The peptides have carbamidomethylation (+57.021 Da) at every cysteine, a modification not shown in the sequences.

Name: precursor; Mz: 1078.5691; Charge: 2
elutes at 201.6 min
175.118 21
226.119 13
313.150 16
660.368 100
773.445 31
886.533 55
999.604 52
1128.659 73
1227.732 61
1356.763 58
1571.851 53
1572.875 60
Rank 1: MDLGPASQEVELLLSVEGIR (0.90)
Chemical formula: C93H158N24O32S
Error: +1.9 ppm
Explained intensity: 90%
Backbone bonds with an ion: 9 of 19
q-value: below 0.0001
From protein: UPF0312 protein PA0423 (PA0423, Q9I690)
Location: 171-190
Organism: Pseudomonas aeruginosa
Precursor neutral mass: 2155.124 Da
Assignments:
y1	175.118
int. GPA	226.119
int. GPAS	313.150
y6	660.368
y7	773.445
y8	886.533
y9	999.604
y10	1128.659
y11	1227.732
y12	1356.763
y14	1571.851

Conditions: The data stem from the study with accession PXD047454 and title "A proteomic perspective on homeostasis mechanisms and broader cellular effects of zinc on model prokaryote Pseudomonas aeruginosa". Sample from Pseudomonas aeruginosa PAO1. Proteomic study of how zinc availability affects Pseudomonas aeruginosa, comparing cultures grown in M9 minimal medium with or without 14.2 µM added Zn2+. Strain MPAO1 and a cntM knockout unable to make the zinc-complexing metabolite pseudopaline were used, with biological triplicates analysed by both DDA and DIA. Proteins were digested with trypsin. Instrument of acquisition: Q Exactive.